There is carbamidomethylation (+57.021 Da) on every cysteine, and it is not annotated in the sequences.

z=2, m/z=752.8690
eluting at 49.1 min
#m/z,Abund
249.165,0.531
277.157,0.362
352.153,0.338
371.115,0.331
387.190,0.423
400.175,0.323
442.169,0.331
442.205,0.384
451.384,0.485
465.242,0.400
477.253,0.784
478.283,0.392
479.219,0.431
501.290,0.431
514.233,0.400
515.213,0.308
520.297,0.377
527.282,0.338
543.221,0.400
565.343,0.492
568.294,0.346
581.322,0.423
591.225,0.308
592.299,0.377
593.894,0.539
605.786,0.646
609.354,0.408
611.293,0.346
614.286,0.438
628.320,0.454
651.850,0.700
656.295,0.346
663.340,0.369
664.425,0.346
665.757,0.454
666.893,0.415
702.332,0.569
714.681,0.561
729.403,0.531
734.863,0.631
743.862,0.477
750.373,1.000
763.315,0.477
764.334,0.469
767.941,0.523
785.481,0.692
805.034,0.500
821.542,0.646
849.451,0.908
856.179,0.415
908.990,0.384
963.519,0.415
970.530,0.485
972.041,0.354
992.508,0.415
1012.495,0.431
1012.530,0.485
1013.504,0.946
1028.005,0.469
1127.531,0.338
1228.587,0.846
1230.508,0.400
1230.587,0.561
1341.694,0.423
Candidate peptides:
1. YITDYVICLGCK, 0.90
Elemental formula: C67H105N15O20S2
Calculated monoisotopic mass: 1503.7102 Da
Precursor error: +8.8 ppm
Explained intensity: 22%
Bond coverage: 6 of 11
Observed mass: 1503.723 Da
Stretches of unproven order: Y1-I2, I7-C8, L9-K12
Marked peaks:
477.253	y4
750.373	y6
849.451	y7
1012.495	y8
1127.531	y9
1228.587	y10
277.157	b2
656.295	b5
605.786	y10-18^2
249.165	a2
743.862	parent-18^2

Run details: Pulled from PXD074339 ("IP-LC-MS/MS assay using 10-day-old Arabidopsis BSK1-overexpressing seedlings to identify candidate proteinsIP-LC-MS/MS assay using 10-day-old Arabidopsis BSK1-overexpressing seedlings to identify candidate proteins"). The sample analysed here came from Arabidopsis thaliana. Proteins were subjected to digestion with trypsin. Measured on timsTOF Pro (CID).